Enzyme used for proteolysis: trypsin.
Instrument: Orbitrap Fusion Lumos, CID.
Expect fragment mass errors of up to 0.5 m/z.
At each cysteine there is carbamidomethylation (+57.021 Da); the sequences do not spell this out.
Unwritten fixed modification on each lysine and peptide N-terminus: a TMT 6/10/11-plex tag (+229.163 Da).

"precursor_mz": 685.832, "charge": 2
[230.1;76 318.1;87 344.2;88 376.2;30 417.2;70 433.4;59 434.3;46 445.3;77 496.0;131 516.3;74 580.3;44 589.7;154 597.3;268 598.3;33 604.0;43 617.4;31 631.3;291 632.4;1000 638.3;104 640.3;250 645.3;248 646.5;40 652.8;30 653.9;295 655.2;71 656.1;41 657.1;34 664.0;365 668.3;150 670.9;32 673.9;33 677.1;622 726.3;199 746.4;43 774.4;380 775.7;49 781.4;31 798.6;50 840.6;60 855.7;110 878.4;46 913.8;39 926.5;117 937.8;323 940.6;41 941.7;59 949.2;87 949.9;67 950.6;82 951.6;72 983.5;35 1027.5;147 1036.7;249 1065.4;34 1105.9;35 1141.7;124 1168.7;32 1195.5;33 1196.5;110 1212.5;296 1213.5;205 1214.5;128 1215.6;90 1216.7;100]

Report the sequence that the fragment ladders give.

The precursor's neutral mass is 1369.649 Da, given m/z 685.832 and charge 2+.

y ladder as read from the C-terminus, with water plus a proton (19.018) as the base:
y(n) 597.3: +578.3 = a gap, left open
y(n) 726.3: +129.0 = E
y(n) 926.5: +200.2 = a gap consistent with A + E, or L/I + S, or T + V
y(n) 1027.5: +101.0 = T
Whole peptide (MH+) minus the last y ion: 343.2 = N with the terminal +229.16

b fragments, read from the N-terminus, starting with one proton (1.007):
b1 344.2: +343.2 = N with the terminal +229.16
b2 445.3: +101.1 = T
b3 516.3: +71.0 = A
b4 645.3: +129.0 = E
b5 774.4: +129.1 = E
b6 937.8: +163.4 = Y
b7 1036.7: +98.9 = V
b8 1196.5: +159.8 = C(+57.02)
What remains between the final b ion and the whole peptide (MH+, less water)? 156.1 = R

The matched peptide reads NTAEEYVCR and has a calculated mass of 1369.650 Da.

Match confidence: 99%
Assignments: 318.1 is y2-NH3, 344.2 is b1, 445.3 is b2, 516.3 is b3, 580.3 is y4-NH3, 597.3 is y4, 598.3 is y4 M+1, 617.4 is a4, 645.3 is b4, 646.5 is b4 M+1, 677.1 is parent-H2O++, 726.3 is y5, 746.4 is a5, 774.4 is b5, 926.5 is y7, 937.8 is b6, 1027.5 is y8, 1036.7 is b7, 1168.7 is a8, 1196.5 is b8